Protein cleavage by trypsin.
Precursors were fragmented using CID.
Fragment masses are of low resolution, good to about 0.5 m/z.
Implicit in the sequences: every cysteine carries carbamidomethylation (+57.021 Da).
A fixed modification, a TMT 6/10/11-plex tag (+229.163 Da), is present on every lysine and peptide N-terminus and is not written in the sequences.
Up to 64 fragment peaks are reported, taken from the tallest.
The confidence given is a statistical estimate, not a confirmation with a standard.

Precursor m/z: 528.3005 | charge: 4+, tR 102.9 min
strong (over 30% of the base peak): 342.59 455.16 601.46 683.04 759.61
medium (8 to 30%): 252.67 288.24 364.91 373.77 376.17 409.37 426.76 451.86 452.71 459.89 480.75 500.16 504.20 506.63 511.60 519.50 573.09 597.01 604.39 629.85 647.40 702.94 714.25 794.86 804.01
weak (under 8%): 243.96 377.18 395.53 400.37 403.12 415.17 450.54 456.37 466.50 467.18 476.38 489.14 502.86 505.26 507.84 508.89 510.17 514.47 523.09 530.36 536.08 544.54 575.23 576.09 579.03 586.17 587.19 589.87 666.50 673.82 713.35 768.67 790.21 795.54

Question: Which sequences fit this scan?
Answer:
  TSQTVATFLDELAQK	99%

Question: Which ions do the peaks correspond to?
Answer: 252.67 = y2^2 | 288.24 = y3^2 | 376.17 = y1 | 377.18 = y1 isotope | 409.37 = y5^2 or b6^2 | 459.89 = b7^2 | 504.20 = y2 | 505.26 = y2 isotope | 575.23 = y3 | 597.01 = y8^2 | 683.04 = y10^2 | 702.94 = b11-18^2 | 759.61 = b12-18^2 | 794.86 = b13-18^2 | 804.01 = b13^2

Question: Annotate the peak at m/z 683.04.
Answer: That peak, m/z 683.04, is y10^2: the last 10 residues (ATFLDELAQK), charge 2+.

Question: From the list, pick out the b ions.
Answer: b7 and b13.

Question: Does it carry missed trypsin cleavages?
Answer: Zero.